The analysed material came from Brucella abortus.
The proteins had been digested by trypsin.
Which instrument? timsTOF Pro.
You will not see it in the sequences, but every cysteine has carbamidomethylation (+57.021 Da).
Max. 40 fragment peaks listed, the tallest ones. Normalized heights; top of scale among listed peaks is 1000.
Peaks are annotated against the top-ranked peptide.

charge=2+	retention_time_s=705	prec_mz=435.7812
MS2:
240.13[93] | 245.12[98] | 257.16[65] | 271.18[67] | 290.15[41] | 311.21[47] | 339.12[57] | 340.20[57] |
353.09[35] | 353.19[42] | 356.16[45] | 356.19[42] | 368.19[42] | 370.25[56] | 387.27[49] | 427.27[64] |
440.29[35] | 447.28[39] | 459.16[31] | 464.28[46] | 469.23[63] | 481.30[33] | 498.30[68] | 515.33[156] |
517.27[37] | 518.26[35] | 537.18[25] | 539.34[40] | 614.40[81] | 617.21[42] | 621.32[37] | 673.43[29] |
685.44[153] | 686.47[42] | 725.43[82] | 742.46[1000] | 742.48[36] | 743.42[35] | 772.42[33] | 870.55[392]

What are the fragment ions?
387.27,y3 +VIR
515.33,y4 +Q
614.40,y5 +V
685.44,y6 +A
742.46,y7 +G
257.16,b3 +KGA
271.18,y2-NH3
370.25,y3-NH3
498.30,y4-NH3
725.43,y7-NH3
240.13,b3-NH3
427.27,p-NH3²⁺
870.55,p
440.29,internal VQVI

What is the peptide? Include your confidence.
KGAVQVIR - confident, 99%